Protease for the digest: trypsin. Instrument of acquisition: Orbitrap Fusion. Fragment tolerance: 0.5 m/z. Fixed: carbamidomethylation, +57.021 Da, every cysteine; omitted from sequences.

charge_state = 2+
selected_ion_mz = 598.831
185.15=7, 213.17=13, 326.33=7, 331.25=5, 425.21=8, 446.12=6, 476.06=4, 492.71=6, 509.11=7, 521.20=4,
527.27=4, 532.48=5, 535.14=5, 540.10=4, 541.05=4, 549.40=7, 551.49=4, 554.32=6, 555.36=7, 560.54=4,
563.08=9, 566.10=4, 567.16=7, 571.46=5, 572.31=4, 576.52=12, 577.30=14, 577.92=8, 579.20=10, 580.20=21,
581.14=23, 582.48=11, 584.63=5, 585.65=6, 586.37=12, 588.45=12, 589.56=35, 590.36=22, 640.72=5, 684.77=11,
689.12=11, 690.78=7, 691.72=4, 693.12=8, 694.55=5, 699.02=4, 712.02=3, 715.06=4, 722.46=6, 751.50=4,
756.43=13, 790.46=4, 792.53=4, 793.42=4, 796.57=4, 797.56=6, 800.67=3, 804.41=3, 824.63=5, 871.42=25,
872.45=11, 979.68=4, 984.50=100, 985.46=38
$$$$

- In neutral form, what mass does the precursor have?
  Taking the proton mass 1.00728 off the m/z and then multiplying by 2 gives 1195.647 Da.

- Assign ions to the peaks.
  y8 984.50; y8 13C 985.46; precursor-H2O²⁺ 589.56; y7 871.42; y6 756.43; b2 213.17; b5-H2O 586.37; y7 13C 872.45; a2 185.15; b3 326.33; y4 446.12; y3 331.25; b6 751.50; b8 979.68

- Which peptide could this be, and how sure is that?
  VLLDYFDIAK (prob. 99%)